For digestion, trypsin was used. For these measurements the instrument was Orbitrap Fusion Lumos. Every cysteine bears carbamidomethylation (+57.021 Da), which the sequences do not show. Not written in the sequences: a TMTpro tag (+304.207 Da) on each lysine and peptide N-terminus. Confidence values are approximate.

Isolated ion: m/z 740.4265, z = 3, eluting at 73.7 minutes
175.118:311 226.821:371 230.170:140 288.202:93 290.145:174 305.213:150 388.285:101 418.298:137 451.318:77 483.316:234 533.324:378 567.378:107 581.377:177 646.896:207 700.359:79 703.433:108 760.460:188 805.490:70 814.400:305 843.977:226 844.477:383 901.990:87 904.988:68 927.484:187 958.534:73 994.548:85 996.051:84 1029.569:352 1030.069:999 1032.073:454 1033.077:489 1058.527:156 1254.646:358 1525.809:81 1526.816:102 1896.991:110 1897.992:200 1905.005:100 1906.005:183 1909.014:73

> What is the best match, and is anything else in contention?
LDKPVMLGGPLAEDR
Probability: 0.99
Competing matches: nothing close

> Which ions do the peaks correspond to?
175.118 y1; 290.145 y2; 700.359 y6; 814.400 y8; 927.484 y9; 1058.527 y10; 1254.646 y12; 843.977 y13++; 418.298 b1; 533.324 b2; 483.316 b3++; 581.377 b5++; 646.896 b6++; 703.433 b7++; 760.460 b9++; 305.213 tag ion; 844.477 y13++ 13C

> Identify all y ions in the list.
y1, y2, y6, y8, y9, y10, y12 and y13.